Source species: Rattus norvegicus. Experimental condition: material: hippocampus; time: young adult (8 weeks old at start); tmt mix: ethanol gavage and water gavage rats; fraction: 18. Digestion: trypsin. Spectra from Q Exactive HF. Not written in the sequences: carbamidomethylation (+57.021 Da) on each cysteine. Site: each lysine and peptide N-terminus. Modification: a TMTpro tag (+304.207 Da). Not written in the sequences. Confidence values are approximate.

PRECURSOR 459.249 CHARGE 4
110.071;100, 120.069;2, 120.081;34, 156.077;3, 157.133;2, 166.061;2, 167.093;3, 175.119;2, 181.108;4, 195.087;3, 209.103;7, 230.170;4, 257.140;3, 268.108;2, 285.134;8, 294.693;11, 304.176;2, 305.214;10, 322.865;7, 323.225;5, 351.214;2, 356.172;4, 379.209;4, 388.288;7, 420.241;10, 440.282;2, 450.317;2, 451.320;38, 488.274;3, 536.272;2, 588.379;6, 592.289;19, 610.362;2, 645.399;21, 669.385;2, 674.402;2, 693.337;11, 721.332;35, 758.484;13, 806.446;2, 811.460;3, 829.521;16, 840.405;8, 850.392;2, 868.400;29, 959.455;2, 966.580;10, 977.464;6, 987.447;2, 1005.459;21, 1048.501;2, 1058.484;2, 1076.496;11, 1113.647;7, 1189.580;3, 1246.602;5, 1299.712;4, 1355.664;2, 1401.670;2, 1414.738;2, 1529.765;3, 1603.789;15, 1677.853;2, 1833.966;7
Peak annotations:
y1+	451.32
y2+	588.38
y2++	294.69
y3+	645.40
y4+	758.48
y5+	829.52
y6+	966.58
y6+++	322.87
y7+	1113.65
y9+	1299.71
y10+	1414.74
b1+	420.24
b3+	592.29
b4+	721.33
b5+	868.40
b6+	1005.46
b7+	1076.50
b8+	1189.58
b9+	1246.60
b5-H2O+	850.39
b6-H2O+	987.45
b7-H2O+	1058.48
a4+	693.34
a5+	840.41
a6+	977.46
a7+	1048.50
prec+	1833.97
int. GH-CO	167.09
int. HA-CO	181.11
int. GH	195.09
int. HA	209.10
int. FH-CO	257.14
int. FH	285.13
int. FHA	356.17
int. HALG	379.21
H immonium	110.07
F immonium	120.08
whole tag	305.21
Candidate sequences:
1. DN[Deamidated]GEFHALGHK | 0.98
PTMs: deamidation on N2 | Chemical formula: C69[13C]14H126N18[15N]4O24 | Theoretical neutral mass: 1832.9666 Da | Explained intensity: 86% | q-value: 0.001 | Order not fixed by the main ion series: none